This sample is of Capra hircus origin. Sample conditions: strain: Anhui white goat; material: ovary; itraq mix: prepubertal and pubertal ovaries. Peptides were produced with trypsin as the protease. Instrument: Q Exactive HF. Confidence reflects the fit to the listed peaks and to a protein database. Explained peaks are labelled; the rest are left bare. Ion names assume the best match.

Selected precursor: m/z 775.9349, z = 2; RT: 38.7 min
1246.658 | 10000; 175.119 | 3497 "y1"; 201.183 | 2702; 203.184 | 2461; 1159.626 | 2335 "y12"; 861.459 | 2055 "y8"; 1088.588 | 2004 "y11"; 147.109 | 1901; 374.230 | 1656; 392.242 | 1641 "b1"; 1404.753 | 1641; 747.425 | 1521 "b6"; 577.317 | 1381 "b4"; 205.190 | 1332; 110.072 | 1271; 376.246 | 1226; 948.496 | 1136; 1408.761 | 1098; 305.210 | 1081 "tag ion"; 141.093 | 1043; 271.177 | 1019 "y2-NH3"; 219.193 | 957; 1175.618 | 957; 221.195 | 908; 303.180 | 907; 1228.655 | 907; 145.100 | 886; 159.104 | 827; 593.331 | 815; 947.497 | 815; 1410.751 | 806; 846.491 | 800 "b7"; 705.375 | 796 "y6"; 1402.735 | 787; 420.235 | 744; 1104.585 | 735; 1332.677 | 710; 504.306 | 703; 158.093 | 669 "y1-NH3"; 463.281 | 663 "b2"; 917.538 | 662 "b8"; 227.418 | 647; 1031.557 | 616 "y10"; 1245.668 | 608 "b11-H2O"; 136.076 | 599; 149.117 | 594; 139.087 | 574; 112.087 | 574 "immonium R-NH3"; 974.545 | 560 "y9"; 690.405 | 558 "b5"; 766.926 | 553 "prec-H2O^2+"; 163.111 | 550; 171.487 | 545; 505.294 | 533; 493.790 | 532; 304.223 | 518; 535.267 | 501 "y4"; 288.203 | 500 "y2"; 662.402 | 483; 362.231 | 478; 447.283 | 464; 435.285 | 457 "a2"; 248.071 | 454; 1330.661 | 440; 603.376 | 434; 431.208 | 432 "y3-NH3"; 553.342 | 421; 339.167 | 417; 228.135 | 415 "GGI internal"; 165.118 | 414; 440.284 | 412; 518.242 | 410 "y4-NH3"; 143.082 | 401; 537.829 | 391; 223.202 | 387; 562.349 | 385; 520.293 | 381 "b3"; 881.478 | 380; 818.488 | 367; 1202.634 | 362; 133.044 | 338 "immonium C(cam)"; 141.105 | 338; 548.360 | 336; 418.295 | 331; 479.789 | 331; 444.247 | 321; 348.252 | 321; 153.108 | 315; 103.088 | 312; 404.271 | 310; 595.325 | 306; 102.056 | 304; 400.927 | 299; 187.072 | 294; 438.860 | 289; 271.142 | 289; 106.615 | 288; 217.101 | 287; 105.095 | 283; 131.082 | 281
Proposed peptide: (itraq8)-SAGGIGVAVSC(cam)IR [99%]
Calculated mass: 1549.8553 Da
Matched intensity: 32%
Backbone bonds with an ion: 11 of 12
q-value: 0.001
Order not fixed by the main ion series: S10-C11